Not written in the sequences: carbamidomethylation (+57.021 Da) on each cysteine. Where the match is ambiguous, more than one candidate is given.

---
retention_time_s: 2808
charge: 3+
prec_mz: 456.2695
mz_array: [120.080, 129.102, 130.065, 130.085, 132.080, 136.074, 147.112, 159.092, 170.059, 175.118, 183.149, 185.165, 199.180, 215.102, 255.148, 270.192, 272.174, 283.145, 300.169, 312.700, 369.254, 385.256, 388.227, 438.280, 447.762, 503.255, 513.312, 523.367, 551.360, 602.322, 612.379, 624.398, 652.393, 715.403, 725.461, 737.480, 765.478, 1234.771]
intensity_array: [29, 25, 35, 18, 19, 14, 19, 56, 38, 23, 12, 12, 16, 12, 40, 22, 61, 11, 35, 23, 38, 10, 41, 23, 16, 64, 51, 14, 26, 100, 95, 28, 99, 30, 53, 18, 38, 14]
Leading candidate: IRVPWIVDNVR
Estimated confidence: 0.99
Modified residues: none; Formula: C63H103N19O15; Error: -1.0 ppm; Explained intensity: 52%; Backbone bonds with an ion: 7 of 10; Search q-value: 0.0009; Observed mass: 1365.787 Da
Annotation: 159.092 [imm(W)], 175.118 [y1], 215.102 [internal VD], 270.192 [b2], 272.174 [internal WI-CO], 300.169 [internal WI], 369.254 [b3], 388.227 [y3], 503.255 [y4], 602.322 [y5], 624.398 [a5], 652.393 [b5], 715.403 [y6], 737.480 [a6], 765.478 [b6]

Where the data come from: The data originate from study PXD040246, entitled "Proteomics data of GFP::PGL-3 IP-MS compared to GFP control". Species: Caenorhabditis elegans. Experimental condition: material: embryos; treatment: heat stress (26 °C); extract: GFP-Trap immunoprecipitation. The digestion used trypsin. Fragmentation was carried out by HCD, with Orbitrap Exploris 480 as the instrument.